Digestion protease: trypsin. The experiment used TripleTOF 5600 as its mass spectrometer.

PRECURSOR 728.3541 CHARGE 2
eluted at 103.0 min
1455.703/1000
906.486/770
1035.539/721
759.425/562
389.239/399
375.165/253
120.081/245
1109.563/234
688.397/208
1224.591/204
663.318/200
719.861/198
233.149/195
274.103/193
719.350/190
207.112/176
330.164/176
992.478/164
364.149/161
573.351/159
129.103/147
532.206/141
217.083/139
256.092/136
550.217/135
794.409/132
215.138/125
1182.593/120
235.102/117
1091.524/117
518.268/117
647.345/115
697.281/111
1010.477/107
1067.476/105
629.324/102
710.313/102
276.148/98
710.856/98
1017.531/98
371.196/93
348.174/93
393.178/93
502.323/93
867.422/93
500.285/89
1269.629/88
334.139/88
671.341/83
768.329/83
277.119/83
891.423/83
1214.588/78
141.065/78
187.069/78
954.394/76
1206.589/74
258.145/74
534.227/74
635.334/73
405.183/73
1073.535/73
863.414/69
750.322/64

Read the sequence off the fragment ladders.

In neutral form, the 2+ precursor at m/z 728.3541 has a mass of 1454.694 Da.

y series (read from the C-terminus; start 19.018, water plus a proton):
y 389.239: +370.221 = an unresolved gap
y 502.323: +113.084 = L/I
y 573.351: +71.028 = A
y 688.397: +115.046 = D
y 759.425: +71.028 = A
y 906.486: +147.061 = F
y 1035.539: +129.053 = E
y 1182.593: +147.054 = F
y 1269.629: +87.036 = S
From the end of the y ladder to the whole peptide (MH+): 186.07 = a gap that may be W, or A + D, or E + G (this step gives no order)

Reading the b ions from the N-terminus, with a proton (1.007) as the start:
b 187.069: +186.062 = a gap that may be W, or A + D, or E + G (this step gives no order)
b 274.103: +87.034 = S
b 550.217: +276.114 = a gap that may be E + F (this step gives no order)
b 697.281: +147.064 = F
b 768.329: +71.048 = A
b 954.394: +186.065 = a gap that may be W, or A + D, or E + G (this step gives no order)
b 1067.476: +113.082 = L/I
Gap between the last b ion and the whole peptide (MH+, less water): 370.21 = an unresolved gap

That gives {186.062}SFEFADAL{370.221}; these steps do not settle the rest. I and L are not distinguished.

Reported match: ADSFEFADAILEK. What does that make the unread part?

- AD: calculated 186.064, observed 186.062
- LEK: calculated 370.222, observed 370.221
The peptide's calculated mass is 1454.693 Da.

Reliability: 0.99
Annotation: 120.08 [imm F]; 129.10 [y1-H2O]; 187.07 [b2]; 256.09 [b3-H2O]; 258.15 [y2-H2O]; 274.10 [b3]; 277.12 [int. FE]; 334.14 [int. FAD]; 364.15 [int. SFE]; 389.24 [y3]; 502.32 [y4]; 518.27 [y9^2]; 532.21 [b5-H2O]; 550.22 [b5]; 573.35 [y5]; 635.33 [y11^2]; 688.40 [y6]; 697.28 [b6]; 719.35 [parent-H2O^2]; 750.32 [b7-H2O]; 759.43 [y7]; 768.33 [b7]; 906.49 [y8]; 954.39 [b9]; 1017.53 [y9-H2O]; 1035.54 [y9]; 1067.48 [b10]; 1182.59 [y10]; 1269.63 [y11]; 1455.70 [parent]